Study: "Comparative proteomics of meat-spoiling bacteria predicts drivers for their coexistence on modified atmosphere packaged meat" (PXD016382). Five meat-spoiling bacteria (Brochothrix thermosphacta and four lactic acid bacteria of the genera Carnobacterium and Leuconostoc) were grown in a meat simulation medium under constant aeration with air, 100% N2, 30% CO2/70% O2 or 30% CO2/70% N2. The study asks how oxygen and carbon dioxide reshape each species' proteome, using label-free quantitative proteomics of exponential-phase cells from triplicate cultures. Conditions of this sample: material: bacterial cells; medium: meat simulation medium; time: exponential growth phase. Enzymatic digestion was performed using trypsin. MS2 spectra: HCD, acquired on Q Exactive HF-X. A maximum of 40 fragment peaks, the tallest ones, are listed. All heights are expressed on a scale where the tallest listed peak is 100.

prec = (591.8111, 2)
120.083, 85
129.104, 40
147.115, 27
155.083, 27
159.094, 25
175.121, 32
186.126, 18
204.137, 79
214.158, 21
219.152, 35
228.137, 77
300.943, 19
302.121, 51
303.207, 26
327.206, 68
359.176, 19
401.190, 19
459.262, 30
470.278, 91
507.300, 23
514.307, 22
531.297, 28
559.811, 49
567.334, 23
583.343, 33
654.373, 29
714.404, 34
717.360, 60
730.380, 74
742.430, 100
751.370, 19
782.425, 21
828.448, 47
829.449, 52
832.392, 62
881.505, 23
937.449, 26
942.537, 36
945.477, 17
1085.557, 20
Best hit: PGM[+15.9949]VQFGFVGK (99%)
PTMs: oxidation on M3
Molecular formula: C55H83N13O14S
Intensity explained: 34%
Protein's organism: Leuconostoc gelidum
Order not fixed by the main ion series: G7-F8
Identified fragments: 147.115 y1+; 204.137 y2+; 303.207 y3+; 507.300 y5+; 654.373 y6+; 782.425 y7+; 881.505 y8+; 1085.557 y10+; 155.083 b2+; 302.121 b3+; 401.190 b4+; 129.104 y1-H2O+; 186.126 y2-H2O+; 559.811 precursor-CH4SO++; 120.083 imm(F)